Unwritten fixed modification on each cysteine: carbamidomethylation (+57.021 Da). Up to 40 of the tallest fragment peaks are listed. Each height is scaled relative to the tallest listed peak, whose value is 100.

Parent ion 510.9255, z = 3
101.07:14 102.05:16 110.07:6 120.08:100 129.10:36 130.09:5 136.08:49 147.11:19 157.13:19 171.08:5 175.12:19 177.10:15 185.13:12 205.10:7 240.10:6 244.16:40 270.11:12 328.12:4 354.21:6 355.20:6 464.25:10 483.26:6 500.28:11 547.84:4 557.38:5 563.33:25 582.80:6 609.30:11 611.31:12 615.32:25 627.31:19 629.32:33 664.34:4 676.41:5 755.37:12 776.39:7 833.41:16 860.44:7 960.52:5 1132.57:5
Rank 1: KTFSYAGFEQQPK (very high, 99%)
Modified residues: none
Error: +2.1 ppm
Intensity explained: 72%
Backbone bonds with an ion: 8 of 12
Precursor neutral mass: 1529.755 Da
Order not shown by the fragments: K1-S4
Fragment annotation:
101.07 14 imm Q
102.05 16 imm E
110.07 6 unknown
120.08 100 imm F
129.10 36 y1-H2O+
130.09 5 y1-NH3+
136.08 49 imm Y
147.11 19 y1+
157.13 19 unknown
171.08 5 unknown
175.12 19 unknown
177.10 15 int. GF-CO
185.13 12 unknown
205.10 7 int. GF
240.10 6 unknown
244.16 40 y2+
270.11 12 unknown
328.12 4 unknown
354.21 6 y3-H2O+
355.20 6 y3-NH3+
464.25 10 b4+
483.26 6 y4-NH3+
500.28 11 y4+
547.84 4 unknown
557.38 5 unknown
563.33 25 unknown
582.80 6 unknown
609.30 11 b5-H2O+
611.31 12 y5-H2O+
615.32 25 unknown
627.31 19 b5+
629.32 33 y5+
664.34 4 unknown
676.41 5 unknown
755.37 12 b7+
776.39 7 y6+
833.41 16 y7+
860.44 7 unknown
960.52 5 unknown
1132.57 5 unknown

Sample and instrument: The protease here was trypsin. The peptides were measured on Q Exactive.